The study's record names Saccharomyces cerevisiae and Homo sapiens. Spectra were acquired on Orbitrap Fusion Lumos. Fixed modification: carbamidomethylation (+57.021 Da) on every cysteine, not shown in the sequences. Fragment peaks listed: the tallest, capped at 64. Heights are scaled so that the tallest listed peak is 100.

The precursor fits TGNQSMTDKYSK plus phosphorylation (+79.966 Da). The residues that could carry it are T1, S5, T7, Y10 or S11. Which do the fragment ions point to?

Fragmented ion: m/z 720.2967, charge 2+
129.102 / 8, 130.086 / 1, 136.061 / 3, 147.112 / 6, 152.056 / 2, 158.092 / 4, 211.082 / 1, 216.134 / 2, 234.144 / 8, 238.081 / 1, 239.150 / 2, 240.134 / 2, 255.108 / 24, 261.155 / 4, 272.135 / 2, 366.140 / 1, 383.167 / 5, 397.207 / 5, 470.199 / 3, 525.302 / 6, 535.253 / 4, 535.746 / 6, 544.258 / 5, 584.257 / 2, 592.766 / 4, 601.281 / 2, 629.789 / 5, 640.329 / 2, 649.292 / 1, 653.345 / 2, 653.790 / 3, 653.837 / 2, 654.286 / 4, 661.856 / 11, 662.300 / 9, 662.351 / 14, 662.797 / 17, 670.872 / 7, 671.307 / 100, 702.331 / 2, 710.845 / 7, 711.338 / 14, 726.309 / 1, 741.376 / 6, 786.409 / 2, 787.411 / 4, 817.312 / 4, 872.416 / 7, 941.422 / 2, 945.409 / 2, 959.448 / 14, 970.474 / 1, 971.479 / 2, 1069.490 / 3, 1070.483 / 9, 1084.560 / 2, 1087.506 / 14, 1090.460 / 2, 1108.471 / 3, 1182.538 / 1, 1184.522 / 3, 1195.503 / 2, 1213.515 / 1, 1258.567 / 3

The site of modification is T1; the peptide is T[+79.9663]GNQSMTDKYSK. T1, not S5, is consistent with y9^2+ at 544.258, y8 at 959.448 and y9 at 1087.506. Fits T1, not T7: y7 at 872.416, y8 at 959.448 and y9 at 1087.506. On the basis of y7 at 872.416, y8 at 959.448 and y9 at 1087.506, the site that fits is T1, not Y10.

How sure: confident, 99%
Fragment annotation: 129.102 -> y1-H2O, 130.086 -> y1-NH3, 147.112 -> y1, 216.134 -> y2-H2O, 234.144 -> y2, 255.108 -> b3-H3PO4, 383.167 -> b4-H3PO4, 397.207 -> y3, 470.199 -> b5-H3PO4, 525.302 -> y4, 535.253 -> y9-H2O^2+, 535.746 -> y9-NH3^2+, 544.258 -> y9^2+, 592.766 -> y10-NH3^2+, 601.281 -> y10^2+, 629.789 -> y11^2+, 640.329 -> y5, 671.307 -> prec-H3PO4^2+, 741.376 -> y6, 817.312 -> b8-H3PO4, 872.416 -> y7, 945.409 -> b9-H3PO4, 959.448 -> y8, 1069.490 -> y9-H2O, 1070.483 -> y9-NH3, 1087.506 -> y9, 1108.471 -> b10-H3PO4, 1184.522 -> y10-NH3, 1195.503 -> b11-H3PO4, 1258.567 -> y11